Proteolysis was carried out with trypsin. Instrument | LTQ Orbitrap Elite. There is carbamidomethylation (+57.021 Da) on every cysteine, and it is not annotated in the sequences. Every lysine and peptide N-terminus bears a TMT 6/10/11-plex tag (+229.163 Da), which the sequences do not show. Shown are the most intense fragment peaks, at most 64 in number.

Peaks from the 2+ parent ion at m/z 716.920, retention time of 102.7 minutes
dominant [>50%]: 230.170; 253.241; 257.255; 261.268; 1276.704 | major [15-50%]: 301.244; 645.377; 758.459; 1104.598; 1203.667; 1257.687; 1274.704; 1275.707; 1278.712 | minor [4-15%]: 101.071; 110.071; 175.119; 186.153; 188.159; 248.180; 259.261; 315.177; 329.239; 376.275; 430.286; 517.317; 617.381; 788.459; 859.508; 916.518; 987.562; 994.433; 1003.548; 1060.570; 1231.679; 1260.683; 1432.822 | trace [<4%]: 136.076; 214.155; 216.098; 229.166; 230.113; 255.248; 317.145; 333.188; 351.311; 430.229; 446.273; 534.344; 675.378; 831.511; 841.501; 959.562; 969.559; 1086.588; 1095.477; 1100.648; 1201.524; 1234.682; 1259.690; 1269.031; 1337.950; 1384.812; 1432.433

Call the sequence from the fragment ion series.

The uncharged mass of the precursor at m/z 716.920 (2+) is 1431.825 Da.

y series read C-terminus first; origin at water plus a proton (19.018):
y1 175.119: +156.101 = R
y3 333.188: +158.069 = maybe A + S, or G + T; order not shown
y4 446.273: +113.085 = L/I
y6 675.378: +229.105 = maybe Q + T; order not shown
y7 788.459: +113.081 = L/I
y8 916.518: +128.059 = Q
y9 1003.548: +87.030 = S
y10 1104.598: +101.050 = T
From the final y ion to the whole peptide (MH+): 328.23 = V with the terminal +229.16

Take a proton (1.007) as the start and read the b series from the N-terminus:
b1 329.239: +328.232 = V with the terminal +229.16
b2 430.286: +101.047 = T
b3 517.317: +87.031 = S
b4 645.377: +128.060 = Q
b5 758.459: +113.082 = L/I
b6 859.508: +101.049 = T
b7 987.562: +128.054 = Q
b8 1100.648: +113.086 = L/I
MH+ - H2O - last b ion: 314.17 = a gap, not read here

What the steps support is VTSQLTQL<gap 158.069>R; they leave the rest open. L stands for leucine or isoleucine, which have the same mass.

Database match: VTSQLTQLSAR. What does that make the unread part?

- SA: calculated 158.069, observed 158.069
Peptide mass: 1431.825 Da (calculated).

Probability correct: 0.99
Fragment annotation: 175.119: y1 | 333.188: y3 | 446.273: y4 | 675.378: y6 | 788.459: y7 | 916.518: y8 | 1003.548: y9 | 1104.598: y10 | 329.239: b1 | 430.286: b2 | 517.317: b3 | 645.377: b4 | 758.459: b5 | 859.508: b6 | 987.562: b7 | 1100.648: b8 | 315.177: y3-H2O | 1086.588: y10-H2O | 841.501: b6-H2O | 969.559: b7-H2O | 301.244: a1 | 617.381: a4 | 831.511: a6 | 1432.822: p | 317.145: int(TSQ) | 430.229: int(TSQL) | 101.071: Q immonium | 230.170: cleaved tag